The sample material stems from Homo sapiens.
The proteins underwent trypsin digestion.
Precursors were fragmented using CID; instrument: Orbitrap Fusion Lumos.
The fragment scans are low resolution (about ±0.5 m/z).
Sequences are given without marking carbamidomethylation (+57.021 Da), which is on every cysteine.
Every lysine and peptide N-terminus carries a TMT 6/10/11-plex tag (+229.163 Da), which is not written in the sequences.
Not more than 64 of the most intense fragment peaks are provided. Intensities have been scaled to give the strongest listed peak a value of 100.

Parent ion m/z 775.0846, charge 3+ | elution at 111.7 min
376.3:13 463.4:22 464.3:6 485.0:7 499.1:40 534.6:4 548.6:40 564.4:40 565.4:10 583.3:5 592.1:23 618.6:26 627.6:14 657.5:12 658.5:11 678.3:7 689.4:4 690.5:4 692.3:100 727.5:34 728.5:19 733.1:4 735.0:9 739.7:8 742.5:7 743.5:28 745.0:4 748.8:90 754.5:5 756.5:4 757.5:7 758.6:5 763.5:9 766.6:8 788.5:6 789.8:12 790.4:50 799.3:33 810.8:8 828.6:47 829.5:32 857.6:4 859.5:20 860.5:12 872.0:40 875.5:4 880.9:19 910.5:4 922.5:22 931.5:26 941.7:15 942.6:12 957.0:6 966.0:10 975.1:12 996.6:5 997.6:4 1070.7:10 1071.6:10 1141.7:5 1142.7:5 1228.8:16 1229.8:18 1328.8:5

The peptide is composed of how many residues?
Length: 17 residues.

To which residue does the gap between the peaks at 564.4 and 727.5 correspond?
For a gap of 163.1, the match is tyrosine (Y), with residue mass 163.1.

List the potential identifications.
CIGEVAHVSAEITYTSK (confidence 0.99)

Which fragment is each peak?
y1 (376.3) | y2 (463.4) | y3 (564.4) | y4 (727.5) | y5 (828.6) | y6 (941.7) | y7 (1070.7) | y8 (1141.7) | y9 (1228.8) | y11^2+ (733.1) | b4 (689.4) | b5 (788.5) | b6 (859.5) | b7 (996.6) | b7^2+ (499.1) | b8^2+ (548.6) | b9^2+ (592.1) | b10^2+ (627.6) | b11^2+ (692.3) | b12^2+ (748.8) | b13^2+ (799.3) | b14^2+ (880.9) | b10-18^2+ (618.6) | y2 M+1 (464.3) | y3 M+1 (565.4) | y4 M+1 (728.5) | y5 M+1 (829.5) | b6 M+1 (860.5) | b7 M+1 (997.6)

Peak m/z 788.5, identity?
The signal at m/z 788.5 corresponds to b5, namely the first 5 residues (CIGEV), charge 1+.

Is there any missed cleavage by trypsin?
None.

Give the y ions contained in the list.
y1, y2, y3, y4, y5, y6, y7, y8, y9 and y11.